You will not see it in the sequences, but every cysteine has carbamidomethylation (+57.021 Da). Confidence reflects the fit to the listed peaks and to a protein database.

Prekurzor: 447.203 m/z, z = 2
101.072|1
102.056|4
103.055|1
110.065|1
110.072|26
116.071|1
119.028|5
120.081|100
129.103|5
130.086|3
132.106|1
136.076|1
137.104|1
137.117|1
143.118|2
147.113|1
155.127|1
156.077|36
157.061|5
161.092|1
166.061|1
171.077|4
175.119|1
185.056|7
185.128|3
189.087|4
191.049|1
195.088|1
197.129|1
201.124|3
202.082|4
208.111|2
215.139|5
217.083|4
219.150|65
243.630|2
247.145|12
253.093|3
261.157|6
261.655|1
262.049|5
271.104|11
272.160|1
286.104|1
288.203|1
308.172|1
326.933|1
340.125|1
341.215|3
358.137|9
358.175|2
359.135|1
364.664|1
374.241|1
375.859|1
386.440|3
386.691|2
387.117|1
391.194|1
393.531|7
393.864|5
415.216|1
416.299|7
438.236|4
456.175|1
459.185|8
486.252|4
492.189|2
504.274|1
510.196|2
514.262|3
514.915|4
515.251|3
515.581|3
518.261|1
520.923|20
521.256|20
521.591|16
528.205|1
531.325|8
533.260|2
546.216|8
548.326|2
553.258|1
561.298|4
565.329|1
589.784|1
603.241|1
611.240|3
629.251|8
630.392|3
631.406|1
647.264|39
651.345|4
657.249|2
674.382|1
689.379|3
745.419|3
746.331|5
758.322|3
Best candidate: FVTSTSDH (0.99)
Modified residues: none | Molecular formula: C38H56N10O15 | Theoretical neutral mass: 892.3927 Da | Matched intensity: 58% | Bond coverage: 7 of 7 | Species: Homo sapiens | Neutral mass: 892.391 Da
Explained peaks: 156.08 is y1, 271.10 is y2, 358.14 is y3, 459.19 is y4, 546.22 is y5, 647.26 is y6, 746.33 is y7, 247.15 is b2, 253.09 is y2-H2O, 340.13 is y3-H2O, 528.21 is y5-H2O, 629.25 is y6-H2O, 364.66 is y7-H2O²⁺, 518.26 is b5-H2O, 219.15 is a2, 161.09 is internal-TS-CO, 171.08 is internal-TS-H2O, 189.09 is internal-TS, 201.12 is internal-VT, 110.07 is imm. H, 120.08 is imm. F

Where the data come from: Sample from Homo sapiens. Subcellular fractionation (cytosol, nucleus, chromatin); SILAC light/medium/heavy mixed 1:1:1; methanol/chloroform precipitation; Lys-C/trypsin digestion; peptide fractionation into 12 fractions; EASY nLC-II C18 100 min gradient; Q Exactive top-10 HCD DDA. Conditions of this sample: material: cultured cells; method: SILAC triplex (light, medium, heavy), Q Exactive HCD DDA; mixed cell types: embryonic stem cells, embryonic stem cell-derived MSC, bone marrow-derived MSC; extract: chromatin-bound protein fraction; fraction: 4. Fragment ions were generated by HCD.